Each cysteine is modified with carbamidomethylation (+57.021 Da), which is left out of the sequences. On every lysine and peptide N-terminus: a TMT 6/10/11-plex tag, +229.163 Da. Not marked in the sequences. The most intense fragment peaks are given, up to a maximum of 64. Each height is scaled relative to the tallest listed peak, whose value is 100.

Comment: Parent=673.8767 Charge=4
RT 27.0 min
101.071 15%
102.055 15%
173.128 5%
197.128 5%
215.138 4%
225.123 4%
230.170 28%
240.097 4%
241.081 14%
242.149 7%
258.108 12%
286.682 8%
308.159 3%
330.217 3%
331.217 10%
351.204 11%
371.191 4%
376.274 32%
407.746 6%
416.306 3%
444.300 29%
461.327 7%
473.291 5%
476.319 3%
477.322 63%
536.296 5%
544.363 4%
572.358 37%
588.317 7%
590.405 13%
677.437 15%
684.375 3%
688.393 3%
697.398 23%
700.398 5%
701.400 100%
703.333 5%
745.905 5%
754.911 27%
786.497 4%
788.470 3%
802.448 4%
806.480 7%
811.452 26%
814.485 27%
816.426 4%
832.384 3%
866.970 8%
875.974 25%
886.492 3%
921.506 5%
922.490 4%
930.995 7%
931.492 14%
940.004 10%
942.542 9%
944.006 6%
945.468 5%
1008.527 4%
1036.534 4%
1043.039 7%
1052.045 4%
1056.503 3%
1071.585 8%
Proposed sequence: TLQELQELDKDDESLTK (firm, 99%)
Chemical formula: C108[13C]12H201N24[15N]3O41; Intensity explained: 87%; Backbone bonds with an ion: 16 of 16; Protein's organism: Gallus gallus; Measured neutral mass: 2691.478 Da; Residues whose order the peaks leave open: none
Peak identities:
mz,ion
101.07,imm Q
102.06,imm E
197.13,int(LT-H2O)
215.14,int(LT)
230.17,intact tag
240.10,int(QE-H2O)
242.15,int(LQ)
258.11,int(QE)
330.22,y4-H2O++
331.22,b1+
371.19,int(LQE)
376.27,y1+
416.31,a2+
444.30,b2+
473.29,int(DK)
477.32,y2+
544.36,a3+
572.36,b3+
588.32,int(DKD)
590.41,y3+
677.44,y4+
684.38,b4-NH3+
688.39,y8-H2O++
697.40,y8++
701.40,b4+
745.91,y9-H2O++
754.91,y9++
788.47,y5-H2O+
802.45,y10-H2O++
806.48,y5+
811.45,y10++
814.49,b5+
866.97,y11-H2O++
875.97,y11++
886.49,b11++
921.51,y6+
931.00,y12-H2O++
931.49,y12-NH3++
940.00,y12++
942.54,b6+
944.01,b12++
1008.53,b13++
1036.53,y7+
1043.04,b14-H2O++
1052.05,b14++
1071.59,b7+

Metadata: Biological source: Gallus gallus. Experimental condition: strain: specific-pathogen-free chicken; material: bursa of Fabricius; fraction: 5. Enzyme used for proteolysis: trypsin. The measurements used Q Exactive Plus as the mass spectrometer and HCD for fragmentation.